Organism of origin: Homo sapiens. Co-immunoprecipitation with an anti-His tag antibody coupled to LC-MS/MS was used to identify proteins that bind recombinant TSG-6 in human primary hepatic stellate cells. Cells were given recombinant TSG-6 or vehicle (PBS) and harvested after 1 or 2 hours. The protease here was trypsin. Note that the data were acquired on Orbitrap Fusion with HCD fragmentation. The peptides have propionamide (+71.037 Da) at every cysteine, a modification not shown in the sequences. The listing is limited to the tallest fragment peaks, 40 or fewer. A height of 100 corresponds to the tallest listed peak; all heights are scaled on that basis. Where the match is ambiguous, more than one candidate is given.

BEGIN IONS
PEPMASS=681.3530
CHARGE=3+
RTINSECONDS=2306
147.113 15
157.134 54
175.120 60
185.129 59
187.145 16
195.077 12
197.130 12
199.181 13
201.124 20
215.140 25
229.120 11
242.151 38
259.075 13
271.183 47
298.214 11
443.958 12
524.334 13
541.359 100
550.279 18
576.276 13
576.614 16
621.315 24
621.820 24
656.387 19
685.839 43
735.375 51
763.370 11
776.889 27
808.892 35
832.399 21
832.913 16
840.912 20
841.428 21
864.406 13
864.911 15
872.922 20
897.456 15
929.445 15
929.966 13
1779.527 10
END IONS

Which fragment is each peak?
175.120 -> y1 +R, 541.359 -> y4 +PLR, 271.183 -> y4++, 656.387 -> y5 +D, 550.279 -> y10++, 621.315 -> y12++ +AA, 685.839 -> y13++ +E, 735.375 -> y14++ +V, 808.892 -> y15++ +M[Oxidation], 872.922 -> y16++ +Q, 185.129 -> b2 +AL, 298.214 -> b3 +L, 524.334 -> y4-NH3, 776.889 -> y15-CH4SO++, 864.406 -> y16-NH3++, 157.134 -> a2, 201.124 -> VE-CO internal, 229.120 -> VE internal, 242.151 -> LQ internal, 621.820 -> y12++ iso1, 864.911 -> y16-NH3++ iso1

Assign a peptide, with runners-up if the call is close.
ALLQM[Oxidation]VEAAGAAEDDPLRR
Estimated confidence: 0.99

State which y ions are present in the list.
y1, y4, y5, y10, y12, y13, y14, y15 and y16.

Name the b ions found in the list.
b2 and b3.

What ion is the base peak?
The peak at m/z 541.359 belongs to y4, i.e. the last 4 residues (PLRR), charge 1+.

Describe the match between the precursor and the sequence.
The theoretical value, m/z 681.3494, yields a relative error of +5.3 ppm.